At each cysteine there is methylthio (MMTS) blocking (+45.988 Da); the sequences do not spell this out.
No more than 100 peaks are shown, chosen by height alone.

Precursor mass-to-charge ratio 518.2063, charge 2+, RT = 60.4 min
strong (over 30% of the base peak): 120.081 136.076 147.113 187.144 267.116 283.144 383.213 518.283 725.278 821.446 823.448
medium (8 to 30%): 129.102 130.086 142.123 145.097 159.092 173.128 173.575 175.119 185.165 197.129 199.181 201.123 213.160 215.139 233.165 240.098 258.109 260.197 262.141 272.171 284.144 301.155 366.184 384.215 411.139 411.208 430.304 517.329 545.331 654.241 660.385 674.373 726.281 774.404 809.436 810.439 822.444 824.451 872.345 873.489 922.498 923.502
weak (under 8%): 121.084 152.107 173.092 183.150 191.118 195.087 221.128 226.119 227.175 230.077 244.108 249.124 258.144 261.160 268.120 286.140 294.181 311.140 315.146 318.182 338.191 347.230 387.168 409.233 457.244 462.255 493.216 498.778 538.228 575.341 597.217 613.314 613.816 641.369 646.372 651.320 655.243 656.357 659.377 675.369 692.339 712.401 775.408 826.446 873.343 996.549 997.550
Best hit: YFAGWCDK
Certainty: very high, 99%
Error: -0.9 ppm | Intensity explained: 34% | Bond coverage: 7 of 7 | Neutral mass: 1034.398 Da
Peaks accounted for: 120.081: imm F, 121.084: imm F 13C, 129.102: y1-H2O, 130.086: y1-NH3, 136.076: imm Y, 147.113: y1, 159.092: imm W, 262.141: y2, 283.144: a2, 311.140: b2, 315.146: int. AGW, 411.139: y3, 597.217: y4, 654.241: y5, 655.243: y5 13C, 725.278: y6, 726.281: y6 13C, 872.345: y7, 873.343: y7 13C

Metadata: The sample was obtained from Mus musculus. Experimental condition: material: lacrimal gland; strain: BALB/c; health: healthy control; time: 38 weeks of age; extract: urea lysate, S-Trap tryptic digest. Digestion protease: trypsin. Which instrument and fragmentation? Orbitrap Fusion ETD and HCD.